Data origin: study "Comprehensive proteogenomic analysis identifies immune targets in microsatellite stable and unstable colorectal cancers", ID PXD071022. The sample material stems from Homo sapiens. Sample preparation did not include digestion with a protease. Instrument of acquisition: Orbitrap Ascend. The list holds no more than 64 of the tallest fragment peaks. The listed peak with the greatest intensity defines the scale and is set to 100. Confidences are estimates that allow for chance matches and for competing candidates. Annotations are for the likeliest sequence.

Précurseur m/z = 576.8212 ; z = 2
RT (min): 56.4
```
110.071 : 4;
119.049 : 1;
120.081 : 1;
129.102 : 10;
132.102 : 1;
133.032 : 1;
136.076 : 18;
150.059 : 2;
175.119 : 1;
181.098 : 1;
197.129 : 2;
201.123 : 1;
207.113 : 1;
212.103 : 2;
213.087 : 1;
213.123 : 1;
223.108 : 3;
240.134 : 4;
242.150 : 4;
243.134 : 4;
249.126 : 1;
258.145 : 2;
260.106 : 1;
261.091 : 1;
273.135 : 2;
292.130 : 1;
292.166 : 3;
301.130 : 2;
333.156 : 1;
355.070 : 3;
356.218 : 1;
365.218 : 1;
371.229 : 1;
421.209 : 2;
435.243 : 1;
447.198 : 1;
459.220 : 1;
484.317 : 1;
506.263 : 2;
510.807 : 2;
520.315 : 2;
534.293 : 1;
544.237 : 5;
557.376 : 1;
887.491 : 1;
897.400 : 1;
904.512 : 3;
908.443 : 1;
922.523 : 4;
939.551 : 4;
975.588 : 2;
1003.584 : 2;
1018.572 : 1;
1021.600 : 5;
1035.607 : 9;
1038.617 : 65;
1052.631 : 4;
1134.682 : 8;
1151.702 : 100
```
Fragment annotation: y1 (150.059); y2 (249.126); y4 (506.263); b2 (258.145); b3 (371.229); b4 (484.317); b7 (904.512); b8 (1003.584); b2-H2O (240.134); b7-NH3 (887.491); a8 (975.588); immonium Y (136.076)
Potential peptides:
1) KELIYKEVM, 90%
Modified residues: none | Chemical formula: C53H89N11O15S | Error: +1.6 ppm | Intensity explained: 13% | Bonds covered: 6 of 8 | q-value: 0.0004 | Neutral mass: 1151.628 Da